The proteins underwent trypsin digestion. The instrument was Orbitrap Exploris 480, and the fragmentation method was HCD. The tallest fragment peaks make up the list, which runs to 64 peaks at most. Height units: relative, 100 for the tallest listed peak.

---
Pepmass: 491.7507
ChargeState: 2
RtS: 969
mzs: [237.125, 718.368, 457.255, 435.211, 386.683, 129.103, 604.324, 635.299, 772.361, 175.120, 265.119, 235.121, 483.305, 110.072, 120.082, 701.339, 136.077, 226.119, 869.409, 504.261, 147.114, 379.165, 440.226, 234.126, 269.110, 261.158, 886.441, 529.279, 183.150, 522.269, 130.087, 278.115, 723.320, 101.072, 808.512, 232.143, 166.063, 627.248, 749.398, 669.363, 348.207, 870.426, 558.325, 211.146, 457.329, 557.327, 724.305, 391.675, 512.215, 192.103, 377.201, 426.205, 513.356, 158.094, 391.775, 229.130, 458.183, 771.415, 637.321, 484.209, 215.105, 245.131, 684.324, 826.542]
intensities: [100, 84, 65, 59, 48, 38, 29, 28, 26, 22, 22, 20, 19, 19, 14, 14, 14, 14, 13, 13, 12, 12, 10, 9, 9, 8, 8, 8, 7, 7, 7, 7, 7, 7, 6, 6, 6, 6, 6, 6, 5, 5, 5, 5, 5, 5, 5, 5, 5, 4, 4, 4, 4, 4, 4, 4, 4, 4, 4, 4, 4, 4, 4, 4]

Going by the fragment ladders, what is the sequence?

Precursor at m/z 491.7507 and 2+, hence neutral mass 981.487 Da.

y series (read from the C-terminus; start 19.018, water plus a proton):
y1 147.114: +128.096 = K
y2 261.158: +114.044 = N
y4 504.261: +243.103 = tentatively D + K, or D + Q, or E + N, or G + W, order unknown
y5 635.299: +131.038 = M
y6 772.361: +137.062 = H
y7 869.409: +97.048 = P
Beyond the last y ion, up to the whole peptide (MH+): 113.09 = L/I

From the N-terminus, the b series, with one proton (1.007) as its origin:
b2 211.146: +210.139 = tentatively L/I + P, order unknown
b3 348.207: +137.061 = H

What the steps support is LPHM<gap 243.103>NK; they leave the rest open. Leu and Ile weigh the same, so both are written L.

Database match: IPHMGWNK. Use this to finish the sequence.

GW weighs 243.101, for the gap of 243.103.
Its calculated mass is 981.485 Da, and the precursor gives 981.487.

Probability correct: 0.90
Ions assigned:
imm H 110.072
y1-H2O 129.103
y1-NH3 130.087
y1 147.114
a2 183.150
b2 211.146
y2 261.158
b3 348.207
y6^2 386.683
y7^2 435.211
y4 504.261
internal HMGW 512.215
y5 635.299
y6 772.361
y7 869.409
Apparently also in the isolation window: TYNFPQGR [z=2] - y1 175.120, y2 232.143, b2 265.119, b3 379.165, y4 457.255, y5 604.324, y6 718.368